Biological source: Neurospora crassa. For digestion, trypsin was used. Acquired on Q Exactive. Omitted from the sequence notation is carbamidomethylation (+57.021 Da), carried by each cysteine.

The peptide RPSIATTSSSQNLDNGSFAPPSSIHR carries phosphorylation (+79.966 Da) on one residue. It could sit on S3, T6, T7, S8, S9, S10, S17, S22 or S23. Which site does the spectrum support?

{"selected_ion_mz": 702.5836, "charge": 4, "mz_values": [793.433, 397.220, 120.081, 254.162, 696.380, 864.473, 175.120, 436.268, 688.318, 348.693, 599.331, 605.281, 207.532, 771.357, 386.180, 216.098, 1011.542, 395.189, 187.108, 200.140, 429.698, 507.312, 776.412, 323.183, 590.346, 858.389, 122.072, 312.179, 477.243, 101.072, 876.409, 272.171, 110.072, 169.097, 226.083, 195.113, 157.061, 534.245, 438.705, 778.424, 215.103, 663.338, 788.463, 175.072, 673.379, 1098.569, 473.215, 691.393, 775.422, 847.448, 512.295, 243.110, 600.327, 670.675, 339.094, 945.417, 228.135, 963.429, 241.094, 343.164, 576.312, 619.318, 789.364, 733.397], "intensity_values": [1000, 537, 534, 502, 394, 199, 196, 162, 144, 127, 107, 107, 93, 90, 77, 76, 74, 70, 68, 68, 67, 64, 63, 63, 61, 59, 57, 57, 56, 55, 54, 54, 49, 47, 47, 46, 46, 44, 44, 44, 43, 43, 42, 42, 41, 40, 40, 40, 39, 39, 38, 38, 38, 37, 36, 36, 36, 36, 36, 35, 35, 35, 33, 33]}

When tested against b4 at 534.245 and b5 at 605.281, the placement at S3 holds and the placement at T6 does not. Fits S3, not T7: b4 at 534.245 and b5 at 605.281. The ions b4 at 534.245 and b5 at 605.281 fit S3 and not S8. RPS(ph)IATTSSSQNLDNGSFAPPSSIHR, modified at S3.

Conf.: secure
Peak identities: 175.120 [y1], 312.179 [y2], 512.295 [y4], 599.331 [y5], 696.380 [y6], 348.693 [y6++], 793.433 [y7], 397.220 [y7++], 864.473 [y8], 1011.542 [y9], 1098.569 [y10], 254.162 [b2], 534.245 [b4], 605.281 [b5], 775.422 [y7-H2O], 776.412 [y7-NH3], 847.448 [y8-NH3], 323.183 [b3-H3PO4], 436.268 [b4-H3PO4], 688.318 [b6-H2O], 789.364 [b7-H2O], 395.189 [b7-H2O++], 876.409 [b8-H2O], 438.705 [b8-H2O++], 963.429 [b9-H2O], 663.338 [b13-H3PO4++], 157.061 [SS-H2O internal], 169.097 [AP internal], 175.072 [SS internal], 195.113 [PP internal], 200.140 [NL-CO internal], 216.098 [SQ internal], 228.135 [NL internal], 243.110 [QN internal], 343.164 [NLD internal], 619.318 [PPSSIH internal], 101.072 [immonium Q], 110.072 [immonium H], 120.081 [immonium F]